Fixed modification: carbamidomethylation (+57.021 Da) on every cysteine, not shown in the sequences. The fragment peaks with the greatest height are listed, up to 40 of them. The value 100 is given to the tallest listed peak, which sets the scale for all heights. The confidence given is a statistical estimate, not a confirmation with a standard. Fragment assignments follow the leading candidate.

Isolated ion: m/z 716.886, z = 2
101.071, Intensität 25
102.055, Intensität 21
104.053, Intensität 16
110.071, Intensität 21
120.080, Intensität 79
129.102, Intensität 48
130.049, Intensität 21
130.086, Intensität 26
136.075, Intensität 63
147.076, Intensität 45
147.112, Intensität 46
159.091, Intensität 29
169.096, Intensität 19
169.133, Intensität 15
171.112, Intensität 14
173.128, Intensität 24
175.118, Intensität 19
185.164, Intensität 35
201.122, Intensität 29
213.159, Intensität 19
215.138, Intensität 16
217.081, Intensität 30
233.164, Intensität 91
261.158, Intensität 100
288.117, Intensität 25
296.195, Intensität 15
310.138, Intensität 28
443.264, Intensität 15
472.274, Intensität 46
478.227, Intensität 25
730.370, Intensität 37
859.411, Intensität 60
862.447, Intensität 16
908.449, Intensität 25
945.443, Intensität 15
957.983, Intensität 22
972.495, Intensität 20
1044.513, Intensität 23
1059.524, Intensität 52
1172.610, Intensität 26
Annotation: 261.158 b(2), 233.164 a(2), 120.080 imm. F, 859.411 y(8), 1059.524 y(10), 129.102 y(1)-H2O, 147.112 y(1), 472.274 y(4), 730.370 y(7), 201.122 int LS, 130.086 y(1)-NH3, 1172.610 y(11), 173.128 int LS-CO, 102.055 imm. E, 972.495 y(9), 443.264 b(4)-H2O
Likeliest peptide: LFLSIEGSNPVEK (confidence 0.99)
Modified residues: none; Formula: C65H105N15O21; Theoretical neutral mass: 1431.7609 Da; Matched intensity: 55%; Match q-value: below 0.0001; Precursor neutral mass: 1431.757 Da

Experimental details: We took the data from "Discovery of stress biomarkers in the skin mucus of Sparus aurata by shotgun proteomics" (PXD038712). The sample comes from Sparus aurata. Sample details: material: skin mucus; treatment: hypoxia. The enzyme used for digestion was trypsin. The experiment used Q Exactive as its mass spectrometer.